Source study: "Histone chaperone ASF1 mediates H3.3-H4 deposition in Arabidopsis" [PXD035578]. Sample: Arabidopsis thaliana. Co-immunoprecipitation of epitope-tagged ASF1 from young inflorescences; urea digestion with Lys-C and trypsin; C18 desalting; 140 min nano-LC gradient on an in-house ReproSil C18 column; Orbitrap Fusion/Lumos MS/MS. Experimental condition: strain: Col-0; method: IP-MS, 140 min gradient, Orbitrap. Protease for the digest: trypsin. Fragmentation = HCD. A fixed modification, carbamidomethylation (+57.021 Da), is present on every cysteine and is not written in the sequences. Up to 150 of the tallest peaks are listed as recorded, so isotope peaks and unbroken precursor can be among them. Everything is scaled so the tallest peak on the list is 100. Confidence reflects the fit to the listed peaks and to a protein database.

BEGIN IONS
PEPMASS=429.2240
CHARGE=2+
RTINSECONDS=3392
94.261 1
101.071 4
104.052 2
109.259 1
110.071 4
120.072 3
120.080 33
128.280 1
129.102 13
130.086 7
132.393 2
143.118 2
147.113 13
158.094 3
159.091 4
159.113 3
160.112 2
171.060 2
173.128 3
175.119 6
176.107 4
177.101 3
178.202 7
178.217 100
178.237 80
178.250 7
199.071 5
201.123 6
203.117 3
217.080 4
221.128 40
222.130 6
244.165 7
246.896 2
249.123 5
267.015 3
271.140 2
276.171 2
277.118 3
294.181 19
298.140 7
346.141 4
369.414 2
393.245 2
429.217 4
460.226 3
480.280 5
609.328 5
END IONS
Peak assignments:
147.11: y1
294.18: y2
393.25: y3
480.28: y4
609.33: y5
249.12: b2
129.10: y1-18
130.09: y1-17
276.17: y2-18
221.13: a2
120.08: imm F
222.13: a2 iso1
Matches: {"TFESVFK": "secure"}
Matched intensity: 33%
Backbone bonds with an ion: 5 of 6
Neutral mass: 856.433 Da
Order not fixed by the main ion series: T1-F2